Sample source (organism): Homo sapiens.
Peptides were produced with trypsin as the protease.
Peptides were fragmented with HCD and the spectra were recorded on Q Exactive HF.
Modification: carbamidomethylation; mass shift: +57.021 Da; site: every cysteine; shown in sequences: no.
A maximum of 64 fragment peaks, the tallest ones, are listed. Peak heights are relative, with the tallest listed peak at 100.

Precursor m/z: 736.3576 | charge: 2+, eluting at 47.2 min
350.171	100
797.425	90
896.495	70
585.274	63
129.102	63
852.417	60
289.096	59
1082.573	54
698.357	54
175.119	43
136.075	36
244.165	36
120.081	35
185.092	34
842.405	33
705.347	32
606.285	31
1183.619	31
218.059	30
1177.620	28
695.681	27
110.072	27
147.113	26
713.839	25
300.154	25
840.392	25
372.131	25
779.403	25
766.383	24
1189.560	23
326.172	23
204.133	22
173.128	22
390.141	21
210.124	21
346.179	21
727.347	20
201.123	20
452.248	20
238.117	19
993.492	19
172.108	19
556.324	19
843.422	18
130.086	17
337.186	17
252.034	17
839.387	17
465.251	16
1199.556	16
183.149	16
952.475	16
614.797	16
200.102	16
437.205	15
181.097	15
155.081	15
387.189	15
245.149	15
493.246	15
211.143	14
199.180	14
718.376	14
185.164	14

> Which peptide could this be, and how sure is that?
CGATWVVLGHSER
Probability correct: 99%

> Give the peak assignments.
110.072 = H immonium, 175.119 = y1, 218.059 = b2, 289.096 = b3, 372.131 = b4-H2O, 390.141 = b4, 585.274 = y5, 698.357 = y6, 727.347 = precursor-H2O^2, 797.425 = y7, 896.495 = y8, 1082.573 = y9, 1183.619 = y10